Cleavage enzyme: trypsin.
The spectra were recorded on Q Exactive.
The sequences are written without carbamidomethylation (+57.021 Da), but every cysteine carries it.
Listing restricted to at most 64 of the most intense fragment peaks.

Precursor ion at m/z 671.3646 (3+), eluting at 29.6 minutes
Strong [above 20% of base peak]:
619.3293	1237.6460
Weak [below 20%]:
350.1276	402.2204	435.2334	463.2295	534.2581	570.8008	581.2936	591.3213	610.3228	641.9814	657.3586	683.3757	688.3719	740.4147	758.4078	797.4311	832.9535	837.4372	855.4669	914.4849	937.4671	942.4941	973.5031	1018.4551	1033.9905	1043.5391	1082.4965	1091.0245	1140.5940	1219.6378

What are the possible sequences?
AIYADLKPPTSPTPASTGPK, probability 0.99

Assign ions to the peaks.
b5 = 534.2581, y12 2+ = 570.8008, internal PPTSPT = 581.2936, y13-H2O 2+ = 610.3228, y13 2+ = 619.3293, y7 = 657.3586, y14 2+ = 683.3757, y8 = 758.4078, y16 2+ = 797.4311, y17 2+ = 832.9535, y9 = 855.4669, y18 2+ = 914.4849, y10 = 942.4941, y11 = 1043.5391, y12 = 1140.5940, y13-H2O = 1219.6378, y13 = 1237.6460

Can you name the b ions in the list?
b5.